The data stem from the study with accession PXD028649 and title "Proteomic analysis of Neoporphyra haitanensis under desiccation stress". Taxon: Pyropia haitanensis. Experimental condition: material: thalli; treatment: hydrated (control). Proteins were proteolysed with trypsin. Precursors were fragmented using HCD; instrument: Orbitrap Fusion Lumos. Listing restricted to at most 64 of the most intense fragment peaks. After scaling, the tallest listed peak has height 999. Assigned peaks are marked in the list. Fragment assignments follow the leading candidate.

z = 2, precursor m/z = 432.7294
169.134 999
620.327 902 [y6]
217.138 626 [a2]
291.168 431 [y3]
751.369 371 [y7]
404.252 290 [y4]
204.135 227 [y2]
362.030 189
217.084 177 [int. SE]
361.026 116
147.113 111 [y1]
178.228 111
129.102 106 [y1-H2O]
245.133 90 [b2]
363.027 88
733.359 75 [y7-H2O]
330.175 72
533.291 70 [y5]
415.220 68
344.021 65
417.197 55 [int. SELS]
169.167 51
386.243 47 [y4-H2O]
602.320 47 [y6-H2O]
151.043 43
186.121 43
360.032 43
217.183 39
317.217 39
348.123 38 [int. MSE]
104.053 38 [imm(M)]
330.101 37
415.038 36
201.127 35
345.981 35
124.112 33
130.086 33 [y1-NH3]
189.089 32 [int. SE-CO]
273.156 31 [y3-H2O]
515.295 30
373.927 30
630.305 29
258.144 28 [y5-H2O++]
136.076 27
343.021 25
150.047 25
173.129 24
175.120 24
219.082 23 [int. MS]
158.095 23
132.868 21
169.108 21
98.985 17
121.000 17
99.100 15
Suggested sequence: LMSELSGK (99%)
Elemental formula: C36H65N9O13S
Precursor mass error: +2.3 ppm
Matched intensity: 61%
Observed mass: 863.444 Da
Order not shown by the fragments: none